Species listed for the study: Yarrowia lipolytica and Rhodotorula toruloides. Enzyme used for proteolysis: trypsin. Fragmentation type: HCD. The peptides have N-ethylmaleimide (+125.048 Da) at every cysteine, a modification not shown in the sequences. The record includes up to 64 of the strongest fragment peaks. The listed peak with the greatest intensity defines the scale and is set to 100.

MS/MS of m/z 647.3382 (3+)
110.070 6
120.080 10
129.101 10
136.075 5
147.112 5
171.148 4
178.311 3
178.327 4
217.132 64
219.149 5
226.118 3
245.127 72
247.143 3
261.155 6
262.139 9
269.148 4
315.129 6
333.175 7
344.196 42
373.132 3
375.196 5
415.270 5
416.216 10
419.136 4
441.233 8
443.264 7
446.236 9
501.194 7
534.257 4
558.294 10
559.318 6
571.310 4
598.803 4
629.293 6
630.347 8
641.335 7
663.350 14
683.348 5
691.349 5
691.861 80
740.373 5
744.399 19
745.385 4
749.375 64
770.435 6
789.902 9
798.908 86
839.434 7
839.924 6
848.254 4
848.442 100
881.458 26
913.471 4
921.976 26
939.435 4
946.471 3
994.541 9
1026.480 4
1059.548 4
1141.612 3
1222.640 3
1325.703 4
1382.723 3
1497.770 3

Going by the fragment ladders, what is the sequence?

The precursor appears at m/z 647.3382 with charge 3+; its neutral mass is 1938.993 Da.

y ladder from the C-terminus, baseline water + proton = 19.018:
y1 147.112: +128.094 = K
y2 261.155: +114.043 = N
y3 375.196: +114.041 = N
y4 446.236: +71.040 = A
y5 559.318: +113.082 = L/I
y6 630.347: +71.029 = A
y7 744.399: +114.052 = N
y8 881.458: +137.059 = H
y9 994.541: +113.083 = L/I
y10 1141.612: +147.071 = F
y12 1325.703: +184.091 = maybe P + S; order not shown
y13 1382.723: +57.020 = G
The last y ion falls 557.28 short of MH+, which corresponds to unidentified residues

b ions: N-terminus first, starting mass one proton (1.007):
b2 245.127: +244.120 = maybe F + P, or L/I + M; order not shown
b3 344.196: +99.069 = V
b4 443.264: +99.068 = V
b5 558.294: +115.030 = D
b? 946.471: +388.177 = unidentified residues
b? 1059.548: +113.077 = L/I

Result: [244.120]VVDG[184.091]FLHNALANNK, incomplete where a mass is shown. Leu and Ile weigh the same, so both are written L.

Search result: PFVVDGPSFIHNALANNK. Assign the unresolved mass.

244.120 Da is PF, whose residues add up to 244.121.
184.091 Da is PS, whose residues add up to 184.085.
Total: 1938.995 Da calculated, 1938.993 Da from the precursor.

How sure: near certain
Annotation:
y1 147.112
y2 261.155
y3 375.196
y4 446.236
y5 559.318
y6 630.347
y7 744.399
y8 881.458
y8²⁺ 441.233
y9 994.541
y10 1141.612
y10²⁺ 571.310
y12 1325.703
y12²⁺ 663.350
y13 1382.723
y13²⁺ 691.861
y14²⁺ 749.375
y15²⁺ 798.908
y16²⁺ 848.442
y17²⁺ 921.976
b2 245.127
b3 344.196
b4 443.264
b5 558.294
b9 946.471
b10 1059.548
b11²⁺ 598.803
b13²⁺ 691.349
y1-H2O 129.101
y13-NH3²⁺ 683.348
y14-H2O²⁺ 740.373
y15-H2O²⁺ 789.902
y16-H2O²⁺ 839.434
y16-NH3²⁺ 839.924
y17-NH3²⁺ 913.471
a2 217.132
a4 415.270
precursor-H2O³⁺ 641.335
int FV-CO 219.149
int FV 247.143
immonium H 110.070
immonium F 120.080